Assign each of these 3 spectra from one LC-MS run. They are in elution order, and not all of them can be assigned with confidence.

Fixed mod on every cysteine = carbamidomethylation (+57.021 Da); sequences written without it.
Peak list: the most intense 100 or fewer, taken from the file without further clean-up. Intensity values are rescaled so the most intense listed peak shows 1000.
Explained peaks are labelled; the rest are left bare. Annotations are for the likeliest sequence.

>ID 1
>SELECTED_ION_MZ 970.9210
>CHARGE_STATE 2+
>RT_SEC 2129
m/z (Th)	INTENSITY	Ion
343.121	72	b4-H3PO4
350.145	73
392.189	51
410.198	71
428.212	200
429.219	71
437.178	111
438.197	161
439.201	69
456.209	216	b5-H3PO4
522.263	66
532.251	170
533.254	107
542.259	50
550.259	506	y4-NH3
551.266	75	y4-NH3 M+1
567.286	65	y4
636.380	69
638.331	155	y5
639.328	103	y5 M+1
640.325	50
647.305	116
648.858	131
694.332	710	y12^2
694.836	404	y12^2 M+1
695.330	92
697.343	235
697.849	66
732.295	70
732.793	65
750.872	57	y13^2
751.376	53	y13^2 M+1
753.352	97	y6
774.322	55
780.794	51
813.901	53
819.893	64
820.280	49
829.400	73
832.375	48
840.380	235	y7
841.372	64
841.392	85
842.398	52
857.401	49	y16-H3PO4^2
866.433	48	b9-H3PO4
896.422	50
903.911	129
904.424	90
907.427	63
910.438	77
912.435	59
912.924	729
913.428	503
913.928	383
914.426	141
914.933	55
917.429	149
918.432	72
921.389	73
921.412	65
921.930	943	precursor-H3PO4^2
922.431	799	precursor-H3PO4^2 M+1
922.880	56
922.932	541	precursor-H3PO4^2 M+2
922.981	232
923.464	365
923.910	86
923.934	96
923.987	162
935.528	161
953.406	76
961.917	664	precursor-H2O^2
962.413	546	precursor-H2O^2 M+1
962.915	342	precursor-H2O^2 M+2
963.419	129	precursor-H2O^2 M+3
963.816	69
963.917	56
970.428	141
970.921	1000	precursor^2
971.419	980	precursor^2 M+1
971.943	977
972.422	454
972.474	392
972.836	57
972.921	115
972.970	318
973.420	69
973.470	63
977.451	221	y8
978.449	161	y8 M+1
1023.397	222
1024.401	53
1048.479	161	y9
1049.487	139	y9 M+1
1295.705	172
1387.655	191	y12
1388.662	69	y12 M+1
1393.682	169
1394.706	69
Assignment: EGSS[Phospho]IPELAHSDAYQTR, probability 60% or EGS[Phospho]SIPELAHSDAYQTR, probability 40%

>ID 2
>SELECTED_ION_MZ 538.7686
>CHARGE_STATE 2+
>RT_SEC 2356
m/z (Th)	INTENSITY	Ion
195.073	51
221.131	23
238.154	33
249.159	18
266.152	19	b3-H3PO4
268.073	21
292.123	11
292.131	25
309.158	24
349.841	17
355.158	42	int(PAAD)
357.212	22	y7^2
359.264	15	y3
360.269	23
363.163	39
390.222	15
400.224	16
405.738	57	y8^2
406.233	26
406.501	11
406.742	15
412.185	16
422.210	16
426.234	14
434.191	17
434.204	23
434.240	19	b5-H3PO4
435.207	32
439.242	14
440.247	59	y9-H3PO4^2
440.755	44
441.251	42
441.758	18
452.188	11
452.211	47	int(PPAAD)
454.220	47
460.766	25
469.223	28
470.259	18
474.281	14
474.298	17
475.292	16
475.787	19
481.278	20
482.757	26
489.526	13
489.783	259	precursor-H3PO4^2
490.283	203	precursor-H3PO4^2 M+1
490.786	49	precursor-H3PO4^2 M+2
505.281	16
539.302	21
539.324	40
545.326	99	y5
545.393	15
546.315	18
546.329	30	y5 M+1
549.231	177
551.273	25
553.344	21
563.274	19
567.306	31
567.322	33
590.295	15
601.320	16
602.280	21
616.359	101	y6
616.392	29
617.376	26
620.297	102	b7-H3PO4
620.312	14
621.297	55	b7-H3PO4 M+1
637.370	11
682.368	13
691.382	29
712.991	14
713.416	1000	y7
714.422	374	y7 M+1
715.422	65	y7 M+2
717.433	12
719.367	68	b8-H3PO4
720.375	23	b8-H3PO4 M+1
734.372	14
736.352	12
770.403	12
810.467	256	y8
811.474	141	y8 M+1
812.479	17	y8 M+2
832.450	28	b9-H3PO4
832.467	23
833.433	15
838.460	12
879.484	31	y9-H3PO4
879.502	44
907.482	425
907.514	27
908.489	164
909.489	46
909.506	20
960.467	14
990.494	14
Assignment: VS[Phospho]PPAADVLK, probability 99%
Modified residues: phosphorylation on S2
Calculated monoisotopic mass: 1075.5315 Da

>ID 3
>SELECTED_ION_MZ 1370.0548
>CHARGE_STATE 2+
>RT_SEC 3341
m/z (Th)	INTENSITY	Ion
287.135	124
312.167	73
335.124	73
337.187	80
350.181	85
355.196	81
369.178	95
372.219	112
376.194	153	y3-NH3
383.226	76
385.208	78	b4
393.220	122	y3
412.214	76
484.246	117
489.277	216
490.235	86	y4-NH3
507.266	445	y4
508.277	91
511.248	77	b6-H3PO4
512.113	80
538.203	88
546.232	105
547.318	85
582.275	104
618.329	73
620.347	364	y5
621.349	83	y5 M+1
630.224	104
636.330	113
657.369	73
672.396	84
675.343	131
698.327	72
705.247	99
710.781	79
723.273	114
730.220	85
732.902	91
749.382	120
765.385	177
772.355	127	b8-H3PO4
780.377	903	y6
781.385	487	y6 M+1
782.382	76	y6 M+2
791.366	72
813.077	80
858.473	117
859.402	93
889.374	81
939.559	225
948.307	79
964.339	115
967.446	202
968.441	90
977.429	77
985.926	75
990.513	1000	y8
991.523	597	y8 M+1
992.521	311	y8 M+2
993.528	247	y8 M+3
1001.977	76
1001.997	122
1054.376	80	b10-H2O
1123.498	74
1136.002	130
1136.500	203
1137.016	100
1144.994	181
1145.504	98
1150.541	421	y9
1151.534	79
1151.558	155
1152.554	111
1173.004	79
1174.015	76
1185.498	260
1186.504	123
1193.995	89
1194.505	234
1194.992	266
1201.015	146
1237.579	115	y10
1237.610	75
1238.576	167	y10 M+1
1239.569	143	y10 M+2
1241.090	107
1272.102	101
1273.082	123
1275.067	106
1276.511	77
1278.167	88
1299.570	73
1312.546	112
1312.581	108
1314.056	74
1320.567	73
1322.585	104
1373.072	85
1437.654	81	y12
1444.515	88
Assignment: LEAAGS[Phospho]FNSDDDAESCPICLNAFR, probability 70% or LEAAGSFNS[Phospho]DDDAESCPICLNAFR, probability 25%

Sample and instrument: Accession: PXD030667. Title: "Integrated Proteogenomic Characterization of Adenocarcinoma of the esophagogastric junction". The sample derives from Homo sapiens. The protease used was trypsin. Mass spectrometer: autoflex.